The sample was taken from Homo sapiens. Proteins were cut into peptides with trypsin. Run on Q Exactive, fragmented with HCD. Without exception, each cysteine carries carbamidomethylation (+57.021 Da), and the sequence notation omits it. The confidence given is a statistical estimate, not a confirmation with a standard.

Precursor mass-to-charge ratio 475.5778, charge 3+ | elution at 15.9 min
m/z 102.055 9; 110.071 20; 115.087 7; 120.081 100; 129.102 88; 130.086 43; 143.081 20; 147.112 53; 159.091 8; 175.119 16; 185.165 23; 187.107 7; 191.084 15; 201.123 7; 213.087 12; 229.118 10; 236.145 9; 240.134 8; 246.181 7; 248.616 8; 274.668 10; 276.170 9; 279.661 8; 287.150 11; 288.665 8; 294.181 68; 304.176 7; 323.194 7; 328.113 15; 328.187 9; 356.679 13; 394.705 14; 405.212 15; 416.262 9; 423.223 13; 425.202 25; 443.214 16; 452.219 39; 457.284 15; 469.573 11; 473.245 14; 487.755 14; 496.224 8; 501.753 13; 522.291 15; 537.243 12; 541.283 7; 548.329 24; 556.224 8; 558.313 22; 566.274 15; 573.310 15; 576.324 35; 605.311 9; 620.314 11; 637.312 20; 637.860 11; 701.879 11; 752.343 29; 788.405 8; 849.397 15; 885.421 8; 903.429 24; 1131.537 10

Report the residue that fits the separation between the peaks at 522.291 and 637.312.
Gap of 115.021 observed, consistent with residue mass 115.027 for aspartate (D).

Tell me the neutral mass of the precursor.
1423.712 Da; that is (m/z − 1.00728) times 3.

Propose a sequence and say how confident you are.
FRKGSPDDVEFK (confident)

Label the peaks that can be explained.
imm. E = 102.055 | imm. F = 120.081 | y1-H2O = 129.102 | y1-NH3 = 130.086 | y1 = 147.112 | int VE-CO = 201.123 | int PD = 213.087 | int VE = 229.118 | b4-H2O^2 = 236.145 | y2-H2O = 276.170 | b5-H2O^2 = 279.661 | b2-NH3 = 287.150 | b5^2 = 288.665 | y2 = 294.181 | b2 = 304.176 | int PDD = 328.113 | b6-H2O^2 = 328.187 | b7^2 = 394.705 | y3-H2O = 405.212 | y3 = 423.223 | y7^2 = 425.202 | b8-H2O^2 = 443.214 | b8^2 = 452.219 | prec-H2O^3 = 469.573 | b9^2 = 501.753 | y4 = 522.291 | a5 = 548.329 | int PDDVE = 556.224 | b5-H2O = 558.313 | b10^2 = 566.274 | b5 = 576.324 | y5 = 637.312 | y6 = 752.343 | b7 = 788.405 | y7 = 849.397 | b8-H2O = 885.421 | b8 = 903.429 | b10 = 1131.537

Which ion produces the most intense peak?
m/z 120.081, ion imm. F, the immonium ion of phenylalanine.

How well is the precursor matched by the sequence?
The calculated m/z is 475.5771, so the error is +1.4 ppm.

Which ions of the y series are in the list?
y1, y2, y3, y4, y5, y6 and y7.